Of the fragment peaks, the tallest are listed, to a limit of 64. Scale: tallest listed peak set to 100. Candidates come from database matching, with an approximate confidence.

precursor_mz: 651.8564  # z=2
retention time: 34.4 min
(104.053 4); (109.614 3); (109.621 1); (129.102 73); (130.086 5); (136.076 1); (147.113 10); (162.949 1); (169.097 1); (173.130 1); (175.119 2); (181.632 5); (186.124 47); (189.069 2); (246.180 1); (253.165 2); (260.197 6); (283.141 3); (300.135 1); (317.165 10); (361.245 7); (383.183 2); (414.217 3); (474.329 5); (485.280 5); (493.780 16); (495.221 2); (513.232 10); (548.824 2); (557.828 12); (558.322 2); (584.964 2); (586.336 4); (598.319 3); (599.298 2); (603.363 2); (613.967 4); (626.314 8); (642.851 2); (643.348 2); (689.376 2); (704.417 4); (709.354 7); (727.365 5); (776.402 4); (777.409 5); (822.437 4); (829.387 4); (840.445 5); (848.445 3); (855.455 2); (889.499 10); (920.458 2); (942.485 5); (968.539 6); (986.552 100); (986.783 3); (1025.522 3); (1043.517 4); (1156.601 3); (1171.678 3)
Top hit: MGKPGQTEITLK (prob. 0.99)
Chemical formula: C56H99N15O18S
Theoretical neutral mass: 1301.7013 Da
Precursor error: -2.4 ppm
Residues the ladder does not order: G5-Q6, T7-E8
Assigned peaks:
(104.053 4) [imm M]; (109.614 3) [unknown]; (109.621 1) [unknown]; (129.102 73) [y1-H2O]; (130.086 5) [y1-NH3]; (136.076 1) [unknown]; (147.113 10) [y1]; (162.949 1) [unknown]; (169.097 1) [unknown]; (173.130 1) [unknown]; (175.119 2) [unknown]; (181.632 5) [unknown]; (186.124 47) [internal GK]; (189.069 2) [b2]; (246.180 1) [unknown]; (253.165 2) [unknown]; (260.197 6) [y2]; (283.141 3) [internal PGQ]; (300.135 1) [b3-NH3]; (317.165 10) [b3]; (361.245 7) [y3]; (383.183 2) [unknown]; (414.217 3) [b4]; (474.329 5) [y4]; (485.280 5) [unknown]; (493.780 16) [y9++]; (495.221 2) [unknown]; (513.232 10) [internal PGQTE]; (548.824 2) [y10-H2O++]; (557.828 12) [y10++]; (558.322 2) [unknown]; (584.964 2) [unknown]; (586.336 4) [y11++]; (598.319 3) [unknown]; (599.298 2) [b6]; (603.363 2) [unknown]; (613.967 4) [unknown]; (626.314 8) [internal PGQTEI]; (642.851 2) [precursor-H2O++]; (643.348 2) [precursor-NH3++]; (689.376 2) [unknown]; (704.417 4) [y6]; (709.354 7) [unknown]; (727.365 5) [unknown]; (776.402 4) [unknown]; (777.409 5) [unknown]; (822.437 4) [unknown]; (829.387 4) [b8]; (840.445 5) [unknown]; (848.445 3) [unknown]; (855.455 2) [unknown]; (889.499 10) [y8]; (920.458 2) [unknown]; (942.485 5) [unknown]; (968.539 6) [y9-H2O]; (986.552 100) [y9]; (986.783 3) [unknown]; (1025.522 3) [unknown]; (1043.517 4) [b10]; (1156.601 3) [b11]; (1171.678 3) [y11]

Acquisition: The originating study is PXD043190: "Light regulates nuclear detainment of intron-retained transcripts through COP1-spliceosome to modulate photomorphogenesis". Sample: Arabidopsis thaliana. Recorded for this sample: genotype: DCS2 overexpression (YFP tag); treatment: immunoprecipitation bait DCS2 (YFP tag). Protein cleavage by trypsin. The mass spectrometer used was Orbitrap Fusion, with HCD as the fragmentation method.